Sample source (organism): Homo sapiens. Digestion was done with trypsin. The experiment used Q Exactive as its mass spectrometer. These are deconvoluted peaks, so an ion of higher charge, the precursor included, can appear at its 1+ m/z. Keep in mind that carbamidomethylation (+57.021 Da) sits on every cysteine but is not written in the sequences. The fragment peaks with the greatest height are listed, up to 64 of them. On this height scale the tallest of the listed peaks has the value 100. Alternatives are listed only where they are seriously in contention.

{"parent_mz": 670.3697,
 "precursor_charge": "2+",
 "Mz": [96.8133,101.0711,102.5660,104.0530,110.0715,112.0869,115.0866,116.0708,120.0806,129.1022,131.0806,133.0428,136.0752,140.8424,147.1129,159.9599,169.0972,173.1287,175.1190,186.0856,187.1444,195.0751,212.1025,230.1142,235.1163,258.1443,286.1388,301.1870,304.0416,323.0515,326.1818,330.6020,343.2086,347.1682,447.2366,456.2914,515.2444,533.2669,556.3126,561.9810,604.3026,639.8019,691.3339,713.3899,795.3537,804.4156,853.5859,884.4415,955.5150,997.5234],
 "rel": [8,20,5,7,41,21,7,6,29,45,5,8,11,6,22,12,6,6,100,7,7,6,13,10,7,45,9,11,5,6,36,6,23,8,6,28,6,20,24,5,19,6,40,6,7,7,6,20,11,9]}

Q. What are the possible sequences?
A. IDRLEQELPAR - 0.99

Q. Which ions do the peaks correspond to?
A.
ion	m/z
y1 +R	175.1190
y3 +PA	343.2086
y4 +L	456.2914
y6 +QE	713.3899
y8 +LE	955.5150
y9(2+) +R	556.3126
b7	884.4415
b8 +L	997.5234
y3-NH3	326.1818
Imm-Q	101.0711
Imm-R-NH3	112.0869

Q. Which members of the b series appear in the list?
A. b7 and b8.

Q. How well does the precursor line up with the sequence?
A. The computed m/z is 670.3701; the error is therefore -0.5 ppm.

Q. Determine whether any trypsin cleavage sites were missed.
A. Number missed: 1, directly after R3.

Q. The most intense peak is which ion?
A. Ion y1 is the peak at m/z 175.1190: the last residue (R), charge 1+.